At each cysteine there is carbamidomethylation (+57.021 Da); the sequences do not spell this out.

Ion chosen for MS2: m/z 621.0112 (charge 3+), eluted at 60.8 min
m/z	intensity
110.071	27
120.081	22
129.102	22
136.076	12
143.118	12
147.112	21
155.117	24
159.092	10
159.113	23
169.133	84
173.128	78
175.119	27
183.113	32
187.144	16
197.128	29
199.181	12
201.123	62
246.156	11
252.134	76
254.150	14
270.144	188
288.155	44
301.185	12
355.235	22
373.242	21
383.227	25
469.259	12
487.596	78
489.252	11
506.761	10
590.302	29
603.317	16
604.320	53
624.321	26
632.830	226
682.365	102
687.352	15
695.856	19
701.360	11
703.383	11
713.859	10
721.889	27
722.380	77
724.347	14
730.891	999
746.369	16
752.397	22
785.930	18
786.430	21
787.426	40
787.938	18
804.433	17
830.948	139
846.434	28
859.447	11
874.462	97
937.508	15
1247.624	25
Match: LSSLPVGPSFLGFRNNR [strong]
Modified residues: none
Theoretical neutral mass: 1860.0006 Da
Share of listed intensity explained: 78%
Backbone bonds with an ion: 8 of 16
Neutral mass: 1860.012 Da
Order not shown by the fragments: P8-N16
Marked peaks:
120.081 → F immonium
169.133 → internal PV-CO
173.128 → a2
175.119 → y1
183.113 → b2-H2O
197.128 → internal PV
201.123 → b2
254.150 → internal PVG
270.144 → b3-H2O
288.155 → b3
383.227 → b4-H2O
604.320 → y10(2+)
624.321 → y11-NH3(2+)
632.830 → y11(2+)
682.365 → y12(2+)
721.889 → y13-H2O(2+)
722.380 → y13-NH3(2+)
730.891 → y13(2+)
746.369 → y6-NH3
787.426 → y14(2+)
830.948 → y15(2+)
859.447 → y7-NH3
874.462 → y16(2+)
1247.624 → y11-NH3

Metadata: Species listed for the study: Homo sapiens and Mus musculus. The sample: strain: C57BL/6; material: cerebellum; genotype: wild type; extract: whole tissue lysate (8 M urea); method: Orbitrap Exploris 480. Peptides were produced with trypsin as the protease. Fragmentation by HCD.